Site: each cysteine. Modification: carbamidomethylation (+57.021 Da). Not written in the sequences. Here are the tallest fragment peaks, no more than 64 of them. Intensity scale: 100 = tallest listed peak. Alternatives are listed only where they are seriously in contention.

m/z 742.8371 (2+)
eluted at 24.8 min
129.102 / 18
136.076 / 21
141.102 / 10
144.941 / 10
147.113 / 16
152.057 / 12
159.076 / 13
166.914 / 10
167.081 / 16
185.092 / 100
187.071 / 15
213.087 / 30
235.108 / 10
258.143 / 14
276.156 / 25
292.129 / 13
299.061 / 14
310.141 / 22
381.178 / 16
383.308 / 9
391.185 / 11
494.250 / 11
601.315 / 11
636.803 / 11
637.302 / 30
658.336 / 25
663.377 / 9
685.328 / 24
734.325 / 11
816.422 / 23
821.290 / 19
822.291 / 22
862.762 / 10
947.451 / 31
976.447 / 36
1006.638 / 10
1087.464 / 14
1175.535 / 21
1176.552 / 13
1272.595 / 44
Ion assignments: 147.113 [y1]; 276.156 [y2]; 391.185 [y3]; 601.315 [y5]; 658.336 [y6]; 816.422 [y8]; 976.447 [y9]; 1175.535 [y11]; 1272.595 [y12]; 636.803 [y12++]; 685.328 [y13++]; 213.087 [b2]; 310.141 [b3]; 381.178 [b4]; 129.102 [y1-H2O]; 258.143 [y2-H2O]; 1087.464 [y10-NH3]; 292.129 [b3-H2O]; 185.092 [a2]; 734.325 [precursor-NH3++]; 159.076 [int SA]
Proposed sequence: DPPAQCSAGPIDEK (0.99)
Modifications: only the fixed ones | Elemental formula: C61H97N17O24S | Calculated monoisotopic mass: 1483.6613 Da | Cleavages seen: 11 of 13 | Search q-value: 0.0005 | Order taken from the database: S7-A8, P10-I11

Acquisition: Sample conditions: organism: Turritopsis sp; material: cyst; treatment: mechanical injury. Proteolytic enzyme: trypsin. The peptide ions were fragmented by HCD; the mass spectrometer was LTQ Orbitrap.